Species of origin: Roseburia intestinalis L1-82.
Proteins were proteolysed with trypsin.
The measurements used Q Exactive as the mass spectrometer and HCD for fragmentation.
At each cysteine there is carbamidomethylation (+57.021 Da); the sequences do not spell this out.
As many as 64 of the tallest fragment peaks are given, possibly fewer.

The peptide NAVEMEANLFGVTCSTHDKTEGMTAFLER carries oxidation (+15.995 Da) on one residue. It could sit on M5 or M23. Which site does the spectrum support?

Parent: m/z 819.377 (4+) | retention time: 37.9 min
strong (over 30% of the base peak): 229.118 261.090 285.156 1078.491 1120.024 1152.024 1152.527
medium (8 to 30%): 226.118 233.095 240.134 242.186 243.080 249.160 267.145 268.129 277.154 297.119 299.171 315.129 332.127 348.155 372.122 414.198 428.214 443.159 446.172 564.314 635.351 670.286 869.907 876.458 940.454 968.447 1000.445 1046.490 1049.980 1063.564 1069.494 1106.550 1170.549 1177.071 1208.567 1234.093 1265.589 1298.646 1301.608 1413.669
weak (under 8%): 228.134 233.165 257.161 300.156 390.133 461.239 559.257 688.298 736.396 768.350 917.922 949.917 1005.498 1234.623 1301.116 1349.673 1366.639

M23 is the modified position, so the peptide reads NAVEMEANLFGVTCSTHDKTEGM[+15.9949]TAFLER. y17++ at 1000.445, y19++ at 1078.491 and y20++ at 1152.024: consistent with M23, not with M5.

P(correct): 99%
Peak assignments:
564.314	y4+
635.351	y5+
736.396	y6+
940.454	y8+
1069.494	y9+
1170.549	y10+
1298.646	y11+
1413.669	y12+
869.907	y15++
949.917	y16++
1000.445	y17++
1049.980	y18++
1078.491	y19++
1152.024	y20++
768.350	y20+++
1208.567	y21++
1265.589	y22++
1301.116	y23++
285.156	b3+
414.198	b4+
876.458	y8-CH4SO+
1005.498	y9-CH4SO+
1106.550	y10-CH4SO+
1152.527	y10-H2O+
1349.673	y12-CH4SO+
917.922	y16-CH4SO++
968.447	y17-CH4SO++
1046.490	y19-CH4SO++
1120.024	y20-CH4SO++
267.145	b3-H2O+
268.129	b3-NH3+
257.161	a3+
228.134	int. NL
229.118	int. VE
233.095	int. EM-CO
243.080	int. EM-H2O
261.090	int. EM
297.119	int. EAN-H2O
299.171	int. ANL
300.156	int. AVE
315.129	int. EAN
332.127	int. MEA
372.122	int. EME-H2O
390.133	int. EME
428.214	int. EANL
446.172	int. MEAN
461.239	int. AFLE
1301.608	y23++ iso1